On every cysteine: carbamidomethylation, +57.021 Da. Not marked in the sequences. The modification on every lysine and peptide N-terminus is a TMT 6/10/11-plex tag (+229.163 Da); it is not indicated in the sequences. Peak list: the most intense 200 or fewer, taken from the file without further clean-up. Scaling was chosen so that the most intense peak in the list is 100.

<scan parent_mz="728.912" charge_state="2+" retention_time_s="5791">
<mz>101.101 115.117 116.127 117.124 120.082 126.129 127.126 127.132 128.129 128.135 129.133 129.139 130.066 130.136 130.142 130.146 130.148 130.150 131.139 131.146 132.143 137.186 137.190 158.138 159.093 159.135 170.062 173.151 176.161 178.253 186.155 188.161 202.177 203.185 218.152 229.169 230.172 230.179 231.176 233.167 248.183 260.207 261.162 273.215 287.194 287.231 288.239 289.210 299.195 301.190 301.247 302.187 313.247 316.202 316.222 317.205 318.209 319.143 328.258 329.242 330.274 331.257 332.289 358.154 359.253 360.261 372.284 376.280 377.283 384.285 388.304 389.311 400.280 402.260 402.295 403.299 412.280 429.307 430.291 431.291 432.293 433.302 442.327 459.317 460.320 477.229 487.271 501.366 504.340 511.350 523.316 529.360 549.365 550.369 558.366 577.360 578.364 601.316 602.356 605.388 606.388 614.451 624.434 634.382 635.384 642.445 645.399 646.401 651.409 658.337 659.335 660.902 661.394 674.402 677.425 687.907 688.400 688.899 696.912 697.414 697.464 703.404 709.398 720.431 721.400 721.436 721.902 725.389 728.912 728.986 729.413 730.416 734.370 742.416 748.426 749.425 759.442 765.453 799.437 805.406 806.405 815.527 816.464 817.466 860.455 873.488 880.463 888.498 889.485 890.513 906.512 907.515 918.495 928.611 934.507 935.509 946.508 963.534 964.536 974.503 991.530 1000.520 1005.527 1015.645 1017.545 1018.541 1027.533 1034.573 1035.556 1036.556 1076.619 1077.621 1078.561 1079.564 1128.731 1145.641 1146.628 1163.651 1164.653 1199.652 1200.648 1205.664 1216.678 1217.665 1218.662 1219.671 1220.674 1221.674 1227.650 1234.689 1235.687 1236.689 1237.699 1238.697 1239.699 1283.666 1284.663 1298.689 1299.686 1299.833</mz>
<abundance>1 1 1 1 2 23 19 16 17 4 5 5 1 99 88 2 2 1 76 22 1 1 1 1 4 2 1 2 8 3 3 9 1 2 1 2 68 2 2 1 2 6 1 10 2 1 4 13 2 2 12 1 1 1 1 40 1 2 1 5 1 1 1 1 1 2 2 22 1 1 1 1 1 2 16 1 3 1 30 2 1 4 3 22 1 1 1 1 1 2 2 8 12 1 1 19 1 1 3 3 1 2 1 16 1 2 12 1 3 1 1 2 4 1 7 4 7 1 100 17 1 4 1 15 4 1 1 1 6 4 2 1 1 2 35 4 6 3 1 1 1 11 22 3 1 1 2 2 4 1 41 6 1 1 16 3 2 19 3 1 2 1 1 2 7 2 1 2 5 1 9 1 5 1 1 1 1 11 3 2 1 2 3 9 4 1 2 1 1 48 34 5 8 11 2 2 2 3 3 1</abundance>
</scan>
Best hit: SLFGNWM[+15.9949]K (prob. 99%)
Modified residues: oxidation on M7; Explained intensity: 71%; Bond coverage: 7 of 7; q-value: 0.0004; Protein: Nitrilase/cyanide hydratase and apolipoprotein N-acyltransferase (Dhaf_0304, B8G0V2); Location: 292-299; Organism: Desulfitobacterium hafniense
Marked peaks:
m/z 120.08: F immonium
m/z 126.13: tag reporter
m/z 127.13: tag reporter
m/z 127.13: tag reporter
m/z 128.13: tag reporter
m/z 128.14: tag reporter
m/z 129.13: tag reporter
m/z 129.14: tag reporter
m/z 130.14: tag reporter
m/z 130.14: tag reporter
m/z 130.15: tag reporter
m/z 130.15: tag reporter
m/z 131.14: tag reporter
m/z 131.15: tag reporter
m/z 132.14: tag reporter 13C
m/z 159.09: W immonium
m/z 230.17: tag ion
m/z 231.18: tag ion 13C
m/z 289.21: a1
m/z 317.21: b1
m/z 318.21: b1 13C
m/z 319.14: int(FGN)
m/z 358.15: int(GNW)
m/z 359.25: y1-NH3
m/z 376.28: y1
m/z 377.28: y1 13C
m/z 402.30: a2
m/z 403.30: a2 13C
m/z 412.28: b2-H2O
m/z 430.29: b2
m/z 431.29: b2 13C
m/z 432.29: b2 13C2
m/z 459.32: y2-CH4SO
m/z 460.32: y2-CH4SO 13C
m/z 523.32: y2
m/z 549.37: a3
m/z 550.37: a3 13C
m/z 577.36: b3
m/z 578.36: b3 13C
m/z 606.39: a4
m/z 634.38: b4
m/z 635.38: b4 13C
m/z 645.40: y3-CH4SO
m/z 646.40: y3-CH4SO 13C
m/z 696.91: precursor-CH4SO++
m/z 697.41: precursor-CH4SO++ 13C
m/z 709.40: y3
m/z 720.43: a5
m/z 721.44: a5 13C
m/z 728.91: precursor++
m/z 729.41: precursor++ 13C
m/z 748.43: b5
m/z 749.43: b5 13C
m/z 759.44: y4-CH4SO
m/z 816.46: y5-CH4SO
m/z 817.47: y5-CH4SO 13C
m/z 880.46: y5
m/z 906.51: a6
m/z 907.52: a6 13C
m/z 934.51: b6
m/z 935.51: b6 13C
m/z 963.53: y6-CH4SO
m/z 964.54: y6-CH4SO 13C
m/z 1017.55: b7-CH4SO
m/z 1018.54: b7-CH4SO 13C
m/z 1027.53: y6
m/z 1076.62: y7-CH4SO
m/z 1077.62: y7-CH4SO 13C

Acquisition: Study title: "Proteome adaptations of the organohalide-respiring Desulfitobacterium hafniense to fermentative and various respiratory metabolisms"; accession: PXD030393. The sample was obtained from Desulfitobacterium hafniense DCB-2. Recorded for this sample: strain: DCB-2; material: cells; extract: OFF-Gel peptide fraction; fraction: 12. The enzyme used for digestion was trypsin. Spectra from Orbitrap Fusion Lumos, fragmentation method HCD.